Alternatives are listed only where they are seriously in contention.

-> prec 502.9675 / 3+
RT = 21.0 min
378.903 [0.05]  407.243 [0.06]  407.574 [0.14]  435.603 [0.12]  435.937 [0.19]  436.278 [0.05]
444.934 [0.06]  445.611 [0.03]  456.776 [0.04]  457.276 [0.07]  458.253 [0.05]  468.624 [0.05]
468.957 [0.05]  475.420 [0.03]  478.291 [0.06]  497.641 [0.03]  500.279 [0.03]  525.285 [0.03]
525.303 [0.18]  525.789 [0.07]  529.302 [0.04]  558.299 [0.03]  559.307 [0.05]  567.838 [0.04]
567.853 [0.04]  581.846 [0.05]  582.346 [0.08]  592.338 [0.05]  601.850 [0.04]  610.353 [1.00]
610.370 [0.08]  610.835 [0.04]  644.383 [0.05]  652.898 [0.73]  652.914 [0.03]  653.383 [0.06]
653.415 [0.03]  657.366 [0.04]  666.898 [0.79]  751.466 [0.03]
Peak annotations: [(751.466, "y(7)"), (558.299, "b(5)"), (657.366, "b(6) +V"), (456.776, "b(8)²⁺ +VR"), (525.303, "b(9)²⁺ +H"), (581.846, "b(10)²⁺ +L"), (610.353, "b(11)²⁺ +G"), (666.898, "b(12)²⁺ +I"), (601.850, "b(11)-NH3²⁺")]
Top hit: RTSVNVVRHLGIVG (confidence 99%)
PTMs: none
Molecular formula: C65H115N23O18
Backbone bonds with an ion: 8 of 13
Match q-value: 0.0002
Taxon: Mus musculus
Stretches of unproven order: R1-N5, V13-G14

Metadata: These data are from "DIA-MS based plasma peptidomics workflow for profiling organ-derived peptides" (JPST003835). Organism(s): Mus musculus. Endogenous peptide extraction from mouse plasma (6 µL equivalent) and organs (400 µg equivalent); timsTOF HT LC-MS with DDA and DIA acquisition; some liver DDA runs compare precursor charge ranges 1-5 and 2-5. Sample details: material: liver; extract: endogenous peptide extract. These are peptides measured without any protease digest. The instrument used was timsTOF HT.